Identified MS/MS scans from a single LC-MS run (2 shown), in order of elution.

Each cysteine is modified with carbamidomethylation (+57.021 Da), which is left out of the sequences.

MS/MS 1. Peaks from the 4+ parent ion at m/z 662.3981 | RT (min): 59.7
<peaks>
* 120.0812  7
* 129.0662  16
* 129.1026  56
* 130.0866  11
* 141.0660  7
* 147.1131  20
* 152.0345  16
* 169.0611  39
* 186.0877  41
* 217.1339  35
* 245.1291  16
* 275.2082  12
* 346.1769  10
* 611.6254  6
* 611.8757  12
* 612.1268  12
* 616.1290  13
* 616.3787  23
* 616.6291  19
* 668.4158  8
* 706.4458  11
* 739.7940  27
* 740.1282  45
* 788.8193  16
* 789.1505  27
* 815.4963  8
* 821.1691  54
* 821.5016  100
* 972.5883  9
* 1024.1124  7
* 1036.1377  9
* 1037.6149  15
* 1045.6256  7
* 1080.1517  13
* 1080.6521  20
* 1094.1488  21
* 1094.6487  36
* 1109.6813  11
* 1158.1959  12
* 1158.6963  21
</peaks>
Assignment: GQPFTIILYFRAPVRAFLPALKK
Chance of being right: 90%
Also possible: none
Ions assigned: 147.1131 = y1, 275.2082 = y2, 668.4158 = y17^3, 739.7940 = y19^3, 788.8193 = y20^3, 821.1691 = y21^3, 616.1290 = y21^4, 186.0877 = b2, 129.1026 = y1-18, 130.0866 = y1-17, 169.0611 = b2-17, 346.1769 = int(PFT), 120.0812 = imm. F, 616.3787 = y21^4 M+1, 616.6291 = y21^4 M+2, 740.1282 = y19^3 M+1, 789.1505 = y20^3 M+1, 821.5016 = y21^3 M+1

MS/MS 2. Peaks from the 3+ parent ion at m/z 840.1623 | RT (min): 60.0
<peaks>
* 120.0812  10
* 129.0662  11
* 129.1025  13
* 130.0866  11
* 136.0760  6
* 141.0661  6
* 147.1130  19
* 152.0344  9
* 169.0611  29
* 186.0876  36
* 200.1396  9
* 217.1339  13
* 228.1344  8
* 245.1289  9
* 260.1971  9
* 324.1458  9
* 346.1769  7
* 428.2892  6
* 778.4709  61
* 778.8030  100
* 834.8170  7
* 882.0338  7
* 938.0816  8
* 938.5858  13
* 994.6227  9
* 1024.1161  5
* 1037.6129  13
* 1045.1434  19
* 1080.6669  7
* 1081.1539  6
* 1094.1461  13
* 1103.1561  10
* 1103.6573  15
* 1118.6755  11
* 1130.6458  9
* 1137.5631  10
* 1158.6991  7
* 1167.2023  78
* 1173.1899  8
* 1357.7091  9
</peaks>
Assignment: GQPFTIILYFRAPVRAFLPALK
Chance of being right: 90%
Also possible: none
Ions assigned: 147.1130 = y1, 260.1971 = y2, 428.2892 = y4, 938.0816 = y16^2, 994.6227 = y17^2, 1045.1434 = y18^2, 1118.6755 = y19^2, 1167.2023 = y20^2, 778.4709 = y20^3, 186.0876 = b2, 129.1025 = y1-18, 130.0866 = y1-17, 1158.6991 = y20-17^2, 169.0611 = b2-17, 217.1339 = int(PF-28), 245.1289 = int(PF), 346.1769 = int(PFT), 120.0812 = imm. F, 136.0760 = imm. Y, 778.8030 = y20^3 M+1, 938.5858 = y16^2 M+1

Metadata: Organism of origin: Homo sapiens. Proteolysis was carried out with trypsin. Method used for fragmentation: HCD.